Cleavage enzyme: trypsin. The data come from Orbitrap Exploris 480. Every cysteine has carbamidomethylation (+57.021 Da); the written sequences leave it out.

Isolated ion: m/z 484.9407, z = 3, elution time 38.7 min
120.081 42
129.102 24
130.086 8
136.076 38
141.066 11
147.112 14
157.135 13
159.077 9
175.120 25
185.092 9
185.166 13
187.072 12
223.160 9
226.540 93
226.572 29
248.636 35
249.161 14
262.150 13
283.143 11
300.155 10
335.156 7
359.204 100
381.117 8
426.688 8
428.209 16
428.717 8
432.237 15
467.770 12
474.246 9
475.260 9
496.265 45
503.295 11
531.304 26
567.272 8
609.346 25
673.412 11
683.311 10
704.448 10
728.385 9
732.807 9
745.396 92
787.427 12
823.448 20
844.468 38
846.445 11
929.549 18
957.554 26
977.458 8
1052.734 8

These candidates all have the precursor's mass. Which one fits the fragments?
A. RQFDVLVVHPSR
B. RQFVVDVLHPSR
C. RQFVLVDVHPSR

(B)
b and y ions with a match: 7 for A, 12 for B and 8 for C.

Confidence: 0.99
Marked peaks: 175.120 is y1 +R, 262.150 is y2 +S, 359.204 is y3 +P, 496.265 is y4 +H, 248.636 is y4²⁺, 609.346 is y5 +L, 823.448 is y7 +DV, 432.237 is b3 +RQF, 531.304 is b4 +V, 745.396 is b6 +VD, 844.468 is b7 +V, 957.554 is b8 +L, 185.092 is int PS, 120.081 is imm(F)